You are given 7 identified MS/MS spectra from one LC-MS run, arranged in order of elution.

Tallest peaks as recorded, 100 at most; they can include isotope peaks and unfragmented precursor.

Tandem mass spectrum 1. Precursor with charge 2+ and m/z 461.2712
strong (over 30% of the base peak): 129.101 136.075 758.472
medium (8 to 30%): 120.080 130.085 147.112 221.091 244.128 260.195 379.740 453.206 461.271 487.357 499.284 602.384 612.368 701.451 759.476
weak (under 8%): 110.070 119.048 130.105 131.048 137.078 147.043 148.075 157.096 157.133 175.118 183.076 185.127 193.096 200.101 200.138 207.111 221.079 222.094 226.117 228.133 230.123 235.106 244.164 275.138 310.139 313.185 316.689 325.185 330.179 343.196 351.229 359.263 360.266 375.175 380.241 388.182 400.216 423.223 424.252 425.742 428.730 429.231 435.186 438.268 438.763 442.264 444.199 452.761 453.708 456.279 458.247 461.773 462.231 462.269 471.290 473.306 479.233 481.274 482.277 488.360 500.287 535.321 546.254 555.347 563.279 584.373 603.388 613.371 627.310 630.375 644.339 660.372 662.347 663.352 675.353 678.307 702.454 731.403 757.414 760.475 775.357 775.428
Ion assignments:
147.112 y1
260.195 y2
359.263 y3
487.357 y4
602.384 y5
701.451 y6
351.229 y6++
758.472 y7
379.740 y7++
221.091 b2
435.186 b4
563.279 b5
662.347 b6
775.428 b7
129.101 y1-H2O
130.085 y1-NH3
584.373 y5-H2O
546.254 b5-NH3
644.339 b6-H2O
757.414 b7-H2O
193.096 a2
452.761 precursor-NH3++
461.271 precursor++
157.096 internal-GV
244.128 internal-DK
343.196 internal-VDK
400.216 internal-GVDK
442.264 internal-VDKV
456.279 internal-DKVL
136.075 imm Y
130.105 y1-H2O 13C
137.078 imm Y 13C
222.094 b2 13C
360.266 y3 13C
380.241 y7++ 13C
461.773 precursor++ 13C
488.360 y4 13C
603.388 y5 13C
663.352 b6 13C
702.454 y6 13C
759.476 y7 13C
760.475 y7 13C2
Ranked matches:
- YGVDKVLK 0.99

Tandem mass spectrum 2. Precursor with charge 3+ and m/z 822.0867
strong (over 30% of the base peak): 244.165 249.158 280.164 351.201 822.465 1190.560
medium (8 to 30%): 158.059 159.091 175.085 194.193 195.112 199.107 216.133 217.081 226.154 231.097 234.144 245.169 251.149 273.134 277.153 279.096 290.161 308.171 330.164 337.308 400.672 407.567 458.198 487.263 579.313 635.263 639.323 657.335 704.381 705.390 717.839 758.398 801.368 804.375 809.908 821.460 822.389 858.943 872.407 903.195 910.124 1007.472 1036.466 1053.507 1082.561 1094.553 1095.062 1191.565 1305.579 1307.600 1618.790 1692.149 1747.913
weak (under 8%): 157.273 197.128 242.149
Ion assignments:
704.381 y5
1053.507 y8
1190.560 y9
1305.579 y10
858.943 y14++
1094.553 y19++
277.153 b2
1036.466 y8-NH3
249.158 a2
242.149 internal-LAG
330.164 internal-TEV
159.091 imm W
705.390 y5 13C
1095.062 y19++ 13C
1191.565 y9 13C
Ranked matches:
- YLAGITEVALKDHYADKTNWR 0.90

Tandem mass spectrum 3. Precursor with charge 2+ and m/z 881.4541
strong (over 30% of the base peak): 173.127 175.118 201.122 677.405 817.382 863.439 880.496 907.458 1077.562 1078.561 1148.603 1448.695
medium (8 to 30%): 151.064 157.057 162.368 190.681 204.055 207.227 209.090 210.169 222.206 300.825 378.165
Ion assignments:
175.118 y1
677.405 y5
907.458 y7
1077.562 y9
1148.603 y10
1448.695 y13
201.122 b2
173.127 a2
1078.561 y9 13C
Ranked matches:
- SILGDQAGIDDNFLKR 0.90

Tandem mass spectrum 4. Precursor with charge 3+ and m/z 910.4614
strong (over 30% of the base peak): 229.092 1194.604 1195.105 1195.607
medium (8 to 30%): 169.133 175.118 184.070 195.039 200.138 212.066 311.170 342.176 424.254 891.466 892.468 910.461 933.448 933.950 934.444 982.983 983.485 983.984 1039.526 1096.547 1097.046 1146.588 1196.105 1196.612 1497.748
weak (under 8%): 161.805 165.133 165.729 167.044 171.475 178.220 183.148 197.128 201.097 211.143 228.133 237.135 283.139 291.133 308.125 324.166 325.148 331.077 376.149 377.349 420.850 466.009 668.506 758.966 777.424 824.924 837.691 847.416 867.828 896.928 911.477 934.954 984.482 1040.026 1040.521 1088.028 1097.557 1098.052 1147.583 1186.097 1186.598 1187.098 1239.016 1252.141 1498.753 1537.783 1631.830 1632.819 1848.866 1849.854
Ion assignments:
175.118 y1
777.424 y7
891.466 y8
824.924 y14++
933.448 y16++
982.983 y17++
1039.526 y18++
1096.547 y19++
1194.604 y21++
229.092 b2
342.176 b3
1848.866 y16-NH3
1088.028 y19-NH3++
1186.097 y21-NH3++
212.066 b2-NH3
324.166 b3-H2O
325.148 b3-NH3
201.097 a2
910.461 precursor+++
169.133 internal-PV-CO
183.148 internal-LP-CO
197.128 internal-PV
200.138 internal-NL-CO
211.143 internal-LP
228.133 internal-NL
311.170 internal-PVN
424.254 internal-NLPV
892.468 y8 13C
933.950 y16++ 13C
934.444 y16++ 13C2
983.485 y17++ 13C
983.984 y17++ 13C2
984.482 y17++ 13C3
1040.026 y18++ 13C
1040.521 y18++ 13C2
1097.046 y19++ 13C
1186.598 y21-NH3++ 13C
1187.098 y21-NH3++ 13C2
1195.105 y21++ 13C
1195.607 y21++ 13C2
1196.105 y21++ 13C3
1849.854 y16-NH3 13C
Ranked matches:
- NNLPVNIVGC[Carbamidomethyl]PIFREDNLLAMSSR 0.90

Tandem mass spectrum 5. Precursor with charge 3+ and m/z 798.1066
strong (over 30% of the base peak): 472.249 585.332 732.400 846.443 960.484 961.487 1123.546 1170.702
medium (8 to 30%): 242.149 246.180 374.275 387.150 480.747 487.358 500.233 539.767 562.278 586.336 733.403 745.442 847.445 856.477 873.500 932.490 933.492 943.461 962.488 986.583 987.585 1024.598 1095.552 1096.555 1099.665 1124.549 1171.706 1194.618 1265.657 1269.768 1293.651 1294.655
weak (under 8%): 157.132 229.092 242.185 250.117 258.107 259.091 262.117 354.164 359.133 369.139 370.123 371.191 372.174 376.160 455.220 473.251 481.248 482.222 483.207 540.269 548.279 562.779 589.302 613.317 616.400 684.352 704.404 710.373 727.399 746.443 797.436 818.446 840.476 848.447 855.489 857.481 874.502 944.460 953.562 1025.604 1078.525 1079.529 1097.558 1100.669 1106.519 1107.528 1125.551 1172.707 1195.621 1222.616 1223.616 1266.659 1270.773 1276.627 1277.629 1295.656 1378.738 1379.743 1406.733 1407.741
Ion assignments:
246.180 y2
374.275 y3
487.358 y4
616.400 y5
745.442 y6
873.500 y7
986.583 y8
1099.665 y9
1170.702 y10
1269.768 y11
472.249 b4
585.332 b5
732.400 b6
846.443 b7
960.484 b8
480.747 b8++
1123.546 b9
562.278 b9++
1222.616 b10
1293.651 b11
1406.733 b12
855.489 y7-H2O
856.477 y7-NH3
455.220 b4-NH3
943.461 b8-NH3
1106.519 b9-NH3
1276.627 b11-NH3
704.404 a6
818.446 a7
932.490 a8
1095.552 a9
1194.618 a10
1265.657 a11
1378.738 a12
229.092 internal-NN
242.149 internal-LQ
242.185 internal-LK
258.107 internal-QE
259.091 internal-EE
262.117 internal-FN
354.164 internal-EEL-H2O
369.139 internal-QEE-H2O
371.191 internal-LQE
372.174 internal-EEL
376.160 internal-FNN
387.150 internal-QEE
500.233 internal-LQEE
473.251 b4 13C
481.248 b8++ 13C
562.779 b9++ 13C
586.336 b5 13C
733.403 b6 13C
746.443 y6 13C
847.445 b7 13C
848.447 b7 13C2
857.481 y7-NH3 13C
874.502 y7 13C
933.492 a8 13C
944.460 b8-NH3 13C
961.487 b8 13C
962.488 b8 13C2
987.585 y8 13C
1096.555 a9 13C
1097.558 a9 13C2
1100.669 y9 13C
1107.528 b9-NH3 13C
1124.549 b9 13C
1125.551 b9 13C2
1171.706 y10 13C
1172.707 y10 13C2
1195.621 a10 13C
1223.616 b10 13C
1266.659 a11 13C
1270.773 y11 13C
1277.629 b11-NH3 13C
1294.655 b11 13C
1295.656 b11 13C2
1379.743 a12 13C
1407.741 b12 13C
Ranked matches:
- RSIDIFNNYVALLQEELKVK 0.99

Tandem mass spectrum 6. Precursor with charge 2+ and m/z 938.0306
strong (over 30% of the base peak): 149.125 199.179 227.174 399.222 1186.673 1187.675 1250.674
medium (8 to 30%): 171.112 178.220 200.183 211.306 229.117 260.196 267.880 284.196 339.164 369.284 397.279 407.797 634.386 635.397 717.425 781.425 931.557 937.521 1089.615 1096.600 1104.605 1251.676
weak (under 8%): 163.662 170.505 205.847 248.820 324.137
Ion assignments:
260.196 y2
634.386 y6
781.425 y7
1096.600 y10
1250.674 y12
227.174 b2
397.279 b4
717.425 y7-CH4SO
931.557 y9-CH4SO
1186.673 y12-CH4SO
199.179 a2
369.284 a4
171.112 internal-LG
229.117 internal-ID
284.196 internal-ILG
399.222 internal-LGID
200.183 a2 13C
1187.675 y12-CH4SO 13C
1251.676 y12 13C
Ranked matches:
- IILGIDPGTTIM[Oxidation]GFGLIK 0.90

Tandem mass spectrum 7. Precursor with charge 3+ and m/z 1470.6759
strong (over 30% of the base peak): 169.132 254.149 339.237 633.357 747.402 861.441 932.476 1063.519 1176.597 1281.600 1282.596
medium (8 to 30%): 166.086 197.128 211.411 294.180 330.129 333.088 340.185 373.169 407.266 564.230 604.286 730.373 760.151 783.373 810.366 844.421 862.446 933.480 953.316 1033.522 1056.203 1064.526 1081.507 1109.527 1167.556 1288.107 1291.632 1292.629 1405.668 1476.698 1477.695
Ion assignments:
294.180 y2
407.266 y3
633.357 y5
747.402 y6
861.441 y7
932.476 y8
1063.519 y9
1176.597 y10
1291.632 y11
1405.668 y12
1476.698 y13
1167.556 b11
1281.600 b12
730.373 y6-NH3
844.421 y7-NH3
169.132 internal-PV-CO
197.128 internal-PV
254.149 internal-PVG
330.129 internal-EEA
340.185 internal-PEL
373.169 internal-DLGS
862.446 y7 13C
933.480 y8 13C
1064.526 y9 13C
1282.596 b12 13C
1292.629 y11 13C
1477.695 y13 13C
Ranked matches:
- IDLGSDQTSLHNPWAGGYYPVGISFEEANDLMANNPELFK 0.90

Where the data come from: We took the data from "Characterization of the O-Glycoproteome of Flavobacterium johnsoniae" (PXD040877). The biological material was derived from Flavobacterium johnsoniae UW101. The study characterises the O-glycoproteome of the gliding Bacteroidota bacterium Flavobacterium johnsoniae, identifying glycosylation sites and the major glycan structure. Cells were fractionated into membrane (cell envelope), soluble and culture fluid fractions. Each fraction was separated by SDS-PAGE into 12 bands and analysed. Conditions of this sample: strain: UW101; material: soluble fraction; extract: SDS-PAGE gel bands, trypsin digest. The digesting enzyme was trypsin. Instrument for these spectra: Orbitrap Fusion Lumos.